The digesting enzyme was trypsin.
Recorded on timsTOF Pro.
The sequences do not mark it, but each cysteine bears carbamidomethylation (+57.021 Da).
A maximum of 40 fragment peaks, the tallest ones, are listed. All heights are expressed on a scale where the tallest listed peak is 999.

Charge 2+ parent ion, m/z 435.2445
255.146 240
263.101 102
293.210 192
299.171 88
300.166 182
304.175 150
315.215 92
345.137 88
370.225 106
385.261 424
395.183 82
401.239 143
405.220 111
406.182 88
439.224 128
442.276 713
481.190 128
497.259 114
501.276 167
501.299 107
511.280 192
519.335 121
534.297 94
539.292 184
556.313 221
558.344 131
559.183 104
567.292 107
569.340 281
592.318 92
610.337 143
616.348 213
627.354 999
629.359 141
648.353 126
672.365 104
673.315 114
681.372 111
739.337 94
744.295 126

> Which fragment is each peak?
y2-17 (255.146) | internal IAN (299.171) | y3 (385.261) | y4 (442.276) | y5-17 (539.292) | y5 (556.313) | y6-17 (610.337) | y6 (627.354)

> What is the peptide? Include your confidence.
EIANGIPR 99%

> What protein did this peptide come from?
Translocation protein sec63 (sec63, Q9HGN7), residues 388 to 395.